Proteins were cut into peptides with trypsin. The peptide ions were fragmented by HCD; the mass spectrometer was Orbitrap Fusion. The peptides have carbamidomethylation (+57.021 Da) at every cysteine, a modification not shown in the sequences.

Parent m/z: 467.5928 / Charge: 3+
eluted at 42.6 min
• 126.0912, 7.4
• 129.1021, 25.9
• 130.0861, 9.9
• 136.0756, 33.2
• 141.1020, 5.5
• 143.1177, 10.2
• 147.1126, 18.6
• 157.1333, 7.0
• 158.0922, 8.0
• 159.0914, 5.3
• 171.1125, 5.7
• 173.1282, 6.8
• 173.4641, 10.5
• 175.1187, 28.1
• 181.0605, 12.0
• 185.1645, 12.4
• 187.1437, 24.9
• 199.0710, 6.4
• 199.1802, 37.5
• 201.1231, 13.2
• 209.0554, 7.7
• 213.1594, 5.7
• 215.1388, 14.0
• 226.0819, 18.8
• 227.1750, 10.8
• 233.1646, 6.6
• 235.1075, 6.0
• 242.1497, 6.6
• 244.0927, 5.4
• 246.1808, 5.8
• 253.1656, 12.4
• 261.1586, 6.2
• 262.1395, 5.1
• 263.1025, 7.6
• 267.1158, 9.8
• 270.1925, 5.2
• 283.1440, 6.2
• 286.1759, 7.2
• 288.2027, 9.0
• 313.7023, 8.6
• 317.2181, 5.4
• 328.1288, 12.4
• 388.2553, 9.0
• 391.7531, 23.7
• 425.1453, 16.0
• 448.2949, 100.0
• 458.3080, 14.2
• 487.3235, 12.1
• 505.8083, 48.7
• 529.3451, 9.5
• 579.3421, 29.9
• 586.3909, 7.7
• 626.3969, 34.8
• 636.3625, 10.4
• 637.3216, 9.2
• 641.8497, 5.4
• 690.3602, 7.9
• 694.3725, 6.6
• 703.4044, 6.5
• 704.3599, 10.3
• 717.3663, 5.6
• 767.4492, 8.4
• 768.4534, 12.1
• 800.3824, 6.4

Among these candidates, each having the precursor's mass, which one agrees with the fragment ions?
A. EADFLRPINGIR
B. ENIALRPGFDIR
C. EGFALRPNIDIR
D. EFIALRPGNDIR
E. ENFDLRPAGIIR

Option E. Matched b and y ions stand at 3 for A, 6 for B, 3 for C, 3 for D and 12 for E.

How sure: near certain, 99%
Assigned peaks:
mz,ion
448.2949,y8++
505.8083,y9++
199.1802,internal II-CO
626.3969,y6
579.3421,y10++
175.1187,y1
391.7531,y7++
226.0819,b2-H2O
458.3080,y4
227.1750,internal II
636.3625,y11++
143.1177,internal GI-CO
529.3451,y5
288.2027,y2
313.7023,y6++
158.0922,y1-NH3
263.1025,internal FD
242.1497,internal AGI
235.1075,internal FD-CO
171.1125,internal GI
244.0927,b2
270.1925,y2-H2O